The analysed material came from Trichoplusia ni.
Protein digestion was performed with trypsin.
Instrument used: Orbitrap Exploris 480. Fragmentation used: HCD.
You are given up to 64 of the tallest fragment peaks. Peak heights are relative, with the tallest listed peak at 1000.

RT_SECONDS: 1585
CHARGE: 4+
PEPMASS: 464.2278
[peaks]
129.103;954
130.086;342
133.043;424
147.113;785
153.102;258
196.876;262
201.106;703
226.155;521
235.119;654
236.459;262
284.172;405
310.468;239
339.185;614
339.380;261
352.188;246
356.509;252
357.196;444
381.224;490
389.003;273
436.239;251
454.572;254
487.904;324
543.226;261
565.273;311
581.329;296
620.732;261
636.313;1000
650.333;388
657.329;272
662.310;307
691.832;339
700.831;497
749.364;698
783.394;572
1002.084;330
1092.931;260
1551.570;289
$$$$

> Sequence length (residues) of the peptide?
It has 16 residues.

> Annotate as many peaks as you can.
- y1+, 147.113
- y2+, 284.172
- y3+, 381.224
- y11++, 636.313
- y12++, 700.831
- y13++, 749.364
- b2+, 226.155
- b3+, 357.196
- b10++, 565.273
- b12++, 657.329
- y1-H2O+, 129.103
- y1-NH3+, 130.086
- y12-H2O++, 691.832
- b3-H2O+, 339.185
- b4-H2O+, 436.239
- int(PH), 235.119
- imm. C(cam), 133.043

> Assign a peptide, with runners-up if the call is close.
KPMPESSDRTIAC[+57.0215]PHK - probable, 90%

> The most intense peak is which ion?
m/z 636.313 = y11++; the last 11 residues (SSDRTIACPHK), charge 2+.

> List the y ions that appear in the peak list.
y1, y2, y3, y11, y12 and y13.

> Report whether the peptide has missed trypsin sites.
The number of missed sites is 1: after R9.

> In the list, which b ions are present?
b2, b3, b10 and b12.